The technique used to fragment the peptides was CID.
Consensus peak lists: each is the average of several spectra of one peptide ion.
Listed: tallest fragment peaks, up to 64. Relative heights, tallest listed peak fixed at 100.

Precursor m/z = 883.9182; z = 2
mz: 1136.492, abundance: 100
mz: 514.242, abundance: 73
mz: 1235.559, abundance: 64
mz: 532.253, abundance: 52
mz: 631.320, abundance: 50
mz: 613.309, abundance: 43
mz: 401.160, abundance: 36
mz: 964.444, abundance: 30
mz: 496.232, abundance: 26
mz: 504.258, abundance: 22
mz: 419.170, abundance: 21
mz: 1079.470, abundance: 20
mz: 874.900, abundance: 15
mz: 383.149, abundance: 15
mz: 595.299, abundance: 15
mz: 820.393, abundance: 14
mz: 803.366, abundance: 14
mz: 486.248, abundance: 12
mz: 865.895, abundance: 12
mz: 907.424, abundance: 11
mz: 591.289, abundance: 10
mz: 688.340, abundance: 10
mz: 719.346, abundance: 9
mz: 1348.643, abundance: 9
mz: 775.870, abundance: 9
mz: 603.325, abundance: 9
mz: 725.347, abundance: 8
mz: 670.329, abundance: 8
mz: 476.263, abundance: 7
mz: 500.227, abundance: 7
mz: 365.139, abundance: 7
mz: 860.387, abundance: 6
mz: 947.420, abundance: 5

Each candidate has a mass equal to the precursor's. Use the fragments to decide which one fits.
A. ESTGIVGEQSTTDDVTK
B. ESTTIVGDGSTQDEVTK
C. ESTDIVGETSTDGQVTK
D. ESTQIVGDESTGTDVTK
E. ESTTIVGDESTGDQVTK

Choose B, ESTTIVGDGSTQDEVTK.

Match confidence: near certain
Peak labels: [(476.26, "y4"), (591.29, "y5"), (719.35, "y6"), (820.39, "y7"), (907.42, "y8"), (964.44, "y9"), (1079.47, "y10"), (1136.49, "y11"), (1235.56, "y12"), (1348.64, "y13"), (725.35, "y14^2"), (775.87, "y15^2"), (419.17, "b4"), (532.25, "b5"), (631.32, "b6"), (688.34, "b7"), (803.37, "b8"), (860.39, "b9"), (947.42, "b10"), (401.16, "b4-18"), (514.24, "b5-18"), (613.31, "b6-18"), (670.33, "b7-18"), (504.26, "a5"), (603.33, "a6"), (874.90, "prec-18^2")]